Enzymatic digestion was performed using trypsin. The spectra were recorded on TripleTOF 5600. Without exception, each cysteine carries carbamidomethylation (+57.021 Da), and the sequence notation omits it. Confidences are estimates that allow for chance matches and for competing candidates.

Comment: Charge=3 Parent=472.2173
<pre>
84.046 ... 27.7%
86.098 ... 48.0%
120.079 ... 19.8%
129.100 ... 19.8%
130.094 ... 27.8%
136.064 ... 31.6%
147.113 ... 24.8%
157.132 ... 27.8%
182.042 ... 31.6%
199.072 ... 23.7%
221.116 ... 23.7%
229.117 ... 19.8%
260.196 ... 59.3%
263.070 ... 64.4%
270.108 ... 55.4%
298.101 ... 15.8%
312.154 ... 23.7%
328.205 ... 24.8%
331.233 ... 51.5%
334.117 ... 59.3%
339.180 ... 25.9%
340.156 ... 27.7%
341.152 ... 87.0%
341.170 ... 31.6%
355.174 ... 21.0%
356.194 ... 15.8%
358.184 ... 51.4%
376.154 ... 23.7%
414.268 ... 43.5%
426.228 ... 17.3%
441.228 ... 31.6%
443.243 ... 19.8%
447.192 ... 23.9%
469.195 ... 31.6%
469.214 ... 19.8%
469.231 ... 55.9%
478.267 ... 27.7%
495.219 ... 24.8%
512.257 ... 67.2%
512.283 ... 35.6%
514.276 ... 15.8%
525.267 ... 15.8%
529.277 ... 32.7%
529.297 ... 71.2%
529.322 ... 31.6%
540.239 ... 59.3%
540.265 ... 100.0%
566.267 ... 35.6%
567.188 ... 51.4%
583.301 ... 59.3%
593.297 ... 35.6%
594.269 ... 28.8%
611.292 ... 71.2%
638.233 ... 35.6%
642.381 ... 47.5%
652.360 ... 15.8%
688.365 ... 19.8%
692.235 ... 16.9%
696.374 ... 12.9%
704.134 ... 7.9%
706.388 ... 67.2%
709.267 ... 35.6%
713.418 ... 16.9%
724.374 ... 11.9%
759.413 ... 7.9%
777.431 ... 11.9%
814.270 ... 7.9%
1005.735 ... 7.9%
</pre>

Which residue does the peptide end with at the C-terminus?
Lysine (K).

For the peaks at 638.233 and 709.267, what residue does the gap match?
Between the peaks lies a gap of 71.034, matching alanine (A), for which the residue mass is 71.037.

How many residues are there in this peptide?
A total of 12 residues.

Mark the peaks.
mz,ion
84.05,Q-NH3 immonium
86.10,L/I immonium
147.11,y(1)
260.20,y(2)
331.23,y(3)
341.15,b(3)-H3PO4
376.15,int. LDM[Oxidation]
414.27,y(4)-CH4SO
447.19,int. ALDM[Oxidation]
469.20,b(8)^2
469.21,b(4)-H3PO4
478.27,y(4)
529.30,y(5)-CH4SO
567.19,b(4)
593.30,y(5)
611.29,b(6)-H3PO4
638.23,b(5)
642.38,y(6)-CH4SO
688.37,y(6)-H2O
692.24,b(6)-NH3
706.39,y(6)
709.27,b(6)
713.42,y(7)-CH4SO
724.37,b(7)-H3PO4
759.41,y(7)-H2O
777.43,y(7)

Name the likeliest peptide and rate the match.
S[Phospho]DRQAALDM[Oxidation]ALK (confident)

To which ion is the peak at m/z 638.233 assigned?
The peak at m/z 638.233 is assigned to b(5), which represents the first 5 residues (SDRQA), charge 1+.

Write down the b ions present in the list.
b4, b5, b6 and b8.

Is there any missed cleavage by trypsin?
1; cleavage was missed after R3.